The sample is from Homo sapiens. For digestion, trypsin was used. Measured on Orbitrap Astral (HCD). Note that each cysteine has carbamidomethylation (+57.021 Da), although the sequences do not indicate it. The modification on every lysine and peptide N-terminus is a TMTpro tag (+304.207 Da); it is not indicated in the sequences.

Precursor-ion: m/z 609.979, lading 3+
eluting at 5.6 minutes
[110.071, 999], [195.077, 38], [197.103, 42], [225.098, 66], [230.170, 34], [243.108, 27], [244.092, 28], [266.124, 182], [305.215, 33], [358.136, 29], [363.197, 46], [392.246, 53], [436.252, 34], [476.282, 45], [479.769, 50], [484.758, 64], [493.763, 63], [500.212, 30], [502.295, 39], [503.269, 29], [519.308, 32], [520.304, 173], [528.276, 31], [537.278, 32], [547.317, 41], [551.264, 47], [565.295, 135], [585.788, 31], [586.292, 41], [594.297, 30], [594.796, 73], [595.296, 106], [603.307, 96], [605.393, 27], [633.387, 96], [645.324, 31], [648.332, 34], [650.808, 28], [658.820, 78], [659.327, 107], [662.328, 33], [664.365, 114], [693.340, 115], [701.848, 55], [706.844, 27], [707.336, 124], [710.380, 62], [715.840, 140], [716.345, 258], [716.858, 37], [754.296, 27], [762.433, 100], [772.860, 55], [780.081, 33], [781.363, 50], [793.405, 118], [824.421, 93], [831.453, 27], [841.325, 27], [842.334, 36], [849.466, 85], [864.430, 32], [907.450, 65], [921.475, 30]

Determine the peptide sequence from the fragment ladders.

The precursor sits at m/z 609.979 with charge 3+, so the neutral mass is 1826.915 Da.

The y ladder begins at 19.018 (water plus a proton) and is read from the C-terminus:
y 363.197: +344.179 = a gap of unknown composition
y 476.282: +113.085 = L/I
y 547.317: +71.035 = A
y 710.380: +163.063 = Y
y 824.421: +114.041 = N
y 921.475: +97.054 = P
Spacing between the final y ion and MH+: 906.45 = a gap of unknown composition

b series, read from the N-terminus, starting from a proton (1.007):
b1 436.252: +435.245 = M with the terminal +304.21
b2 565.295: +129.043 = E
b3 664.365: +99.070 = V
b4 793.405: +129.040 = E
b5 907.450: +114.045 = N

The steps fix MEVENPNYAL[gap 344.179], where a mass stands for residues that they leave open. Mass does not tell L from I, so L stands for either.

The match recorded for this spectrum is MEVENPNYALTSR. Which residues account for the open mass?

The gap of 344.179 is TSR, calculated 344.181.
Peptide mass: 1826.916 Da (calculated).

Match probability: 0.99
Fragment matches: whole tag = 305.22 | y3 = 363.20 | b1 = 436.25 | y4 = 476.28 | y5 = 547.32 | b2 = 565.30 | b3 = 664.37 | y6 = 710.38 | b4 = 793.41 | y7 = 824.42 | b5 = 907.45 | y8 = 921.48